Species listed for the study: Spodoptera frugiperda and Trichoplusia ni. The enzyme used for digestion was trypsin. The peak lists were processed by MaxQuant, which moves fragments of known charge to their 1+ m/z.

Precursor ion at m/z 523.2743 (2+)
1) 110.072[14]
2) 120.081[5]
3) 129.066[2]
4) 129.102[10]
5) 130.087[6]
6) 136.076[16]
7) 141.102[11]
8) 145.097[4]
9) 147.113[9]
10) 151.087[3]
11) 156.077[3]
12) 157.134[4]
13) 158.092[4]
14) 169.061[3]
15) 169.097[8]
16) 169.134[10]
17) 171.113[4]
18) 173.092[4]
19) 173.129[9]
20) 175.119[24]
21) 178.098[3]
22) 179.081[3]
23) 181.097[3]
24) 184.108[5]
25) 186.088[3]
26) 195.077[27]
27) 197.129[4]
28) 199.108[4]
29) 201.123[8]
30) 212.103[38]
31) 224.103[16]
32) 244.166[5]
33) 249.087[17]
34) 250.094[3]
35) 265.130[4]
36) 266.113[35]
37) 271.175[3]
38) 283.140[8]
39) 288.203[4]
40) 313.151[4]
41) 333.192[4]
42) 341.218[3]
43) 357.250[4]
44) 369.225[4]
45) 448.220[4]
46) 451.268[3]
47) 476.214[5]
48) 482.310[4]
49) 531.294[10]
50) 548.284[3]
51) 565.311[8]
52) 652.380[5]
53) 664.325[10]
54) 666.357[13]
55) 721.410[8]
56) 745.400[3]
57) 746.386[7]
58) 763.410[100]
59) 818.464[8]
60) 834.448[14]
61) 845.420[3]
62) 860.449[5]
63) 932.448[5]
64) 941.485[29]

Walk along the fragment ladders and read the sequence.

Converting the precursor at m/z 523.2743 (2+) to neutral mass gives 1044.534 Da.

The y ions, taken from the C-terminus, build up from water plus a proton (19.018):
y1 175.119: +156.101 = R
y2 288.203: +113.084 = L/I
y3 451.268: +163.065 = Y
y4 565.311: +114.043 = N
y5 666.357: +101.046 = T
y6 763.410: +97.053 = P
y7 834.448: +71.038 = A
What remains between the final y ion and the whole peptide (MH+)? 211.09 = a gap that fits N + P (order open)

b series, N-terminal end first, starting from the mass of a proton (1.007):
b2 212.103: +211.096 = a gap that fits N + P (order open)
b3 283.140: +71.037 = A

Result: [211.096]APTNYLR, incomplete where a mass is shown. L is written for L/I.

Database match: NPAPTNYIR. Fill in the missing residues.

The gap of 211.096 is NP, calculated 211.096.
Calculated mass 1044.535 Da; observed 1044.534 Da.

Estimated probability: 99%
Peaks accounted for: 136.076 is imm Y, 141.102 is int. PA-CO, 158.092 is y(1)-NH3, 169.097 is int. PA, 171.113 is int. PT-CO, 175.119 is y(1), 181.097 is int. PT-H2O, 184.108 is a(2), 195.077 is b(2)-NH3, 199.108 is int. PT, 212.103 is b(2), 265.130 is b(3)-H2O, 266.113 is b(3)-NH3, 271.175 is y(2)-NH3, 283.140 is b(3), 288.203 is y(2), 313.151 is int. PTN, 451.268 is y(3), 476.214 is int. PTNY, 548.284 is y(4)-NH3, 565.311 is y(4), 666.357 is y(5), 745.400 is y(6)-H2O, 746.386 is y(6)-NH3, 763.410 is y(6), 834.448 is y(7)